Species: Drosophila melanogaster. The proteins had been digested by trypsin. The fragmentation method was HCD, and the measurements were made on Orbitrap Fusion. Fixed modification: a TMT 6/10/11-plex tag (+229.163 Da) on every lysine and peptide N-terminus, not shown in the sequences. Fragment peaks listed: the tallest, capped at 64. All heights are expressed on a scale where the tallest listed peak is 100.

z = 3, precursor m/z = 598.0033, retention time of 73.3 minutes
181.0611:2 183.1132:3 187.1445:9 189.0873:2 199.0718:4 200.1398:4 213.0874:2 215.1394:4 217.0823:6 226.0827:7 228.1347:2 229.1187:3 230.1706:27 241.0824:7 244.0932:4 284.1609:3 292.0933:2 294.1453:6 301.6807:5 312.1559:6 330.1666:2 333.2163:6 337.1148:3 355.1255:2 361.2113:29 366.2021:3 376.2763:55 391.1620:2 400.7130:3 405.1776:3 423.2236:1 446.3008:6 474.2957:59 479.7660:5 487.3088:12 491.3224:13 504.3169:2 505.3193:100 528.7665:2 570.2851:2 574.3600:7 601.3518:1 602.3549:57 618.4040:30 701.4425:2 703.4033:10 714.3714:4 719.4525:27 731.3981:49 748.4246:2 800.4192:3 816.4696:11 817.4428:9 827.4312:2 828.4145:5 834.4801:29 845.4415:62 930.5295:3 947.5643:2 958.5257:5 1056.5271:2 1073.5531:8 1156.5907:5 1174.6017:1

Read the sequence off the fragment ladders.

The neutral mass calculated from the precursor m/z 598.0033 and charge 3+ is 1790.988 Da.

y ladder from the C-terminus, baseline water + proton = 19.018:
y1 376.2763: +357.2585 = K(+229.16)
y2 505.3193: +129.0430 = E
y3 618.4040: +113.0847 = L/I
y4 719.4525: +101.0485 = T
y5 834.4801: +115.0276 = D
y6 947.5643: +113.0842 = L/I
The gap from the last y ion to the whole peptide (MH+) is 844.43, which corresponds to unidentified residues

In the b series, reading runs from the N-terminus and begins at a proton (1.007):
b1 361.2113: +360.2040 = M with the terminal +229.16
b2 474.2957: +113.0844 = L/I
b3 602.3549: +128.0592 = Q
b4 731.3981: +129.0432 = E
b5 845.4415: +114.0434 = N
b6 958.5257: +113.0842 = L/I
b7 1073.5531: +115.0274 = D
b8 1174.6017: +101.0486 = T
Beyond the last b ion, up to the whole peptide (MH+, less water): 599.38 = unidentified residues

MLQENIDTLEK, calculated mass 1790.985 Da, is the peptide that was matched. Caveat: nothing in these steps tells L from I.

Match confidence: 99%
Ion assignments:
- y1, 376.2763
- y2, 505.3193
- y3, 618.4040
- y4, 719.4525
- y5, 834.4801
- y6, 947.5643
- b1, 361.2113
- b2, 474.2957
- b3, 602.3549
- b4, 731.3981
- b5, 845.4415
- b6, 958.5257
- b7, 1073.5531
- b8, 1174.6017
- y2-H2O, 487.3088
- y4-H2O, 701.4425
- y5-H2O, 816.4696
- y6-NH3, 930.5295
- b4-NH3, 714.3714
- b5-H2O, 827.4312
- b5-NH3, 828.4145
- b7-NH3, 1056.5271
- b8-H2O, 1156.5907
- a1, 333.2163
- a2, 446.3008
- a3, 574.3600
- a4, 703.4033
- a5, 817.4428
- TL-CO internal, 187.1445
- DT-CO internal, 189.0873
- DT-H2O internal, 199.0718
- NI-CO internal, 200.1398
- TL internal, 215.1394
- DT internal, 217.0823
- EN-H2O internal, 226.0827
- NI internal, 228.1347
- ID internal, 229.1187
- EN internal, 244.0932
- IDT-H2O internal, 312.1559
- IDT internal, 330.1666
- tag ion, 230.1706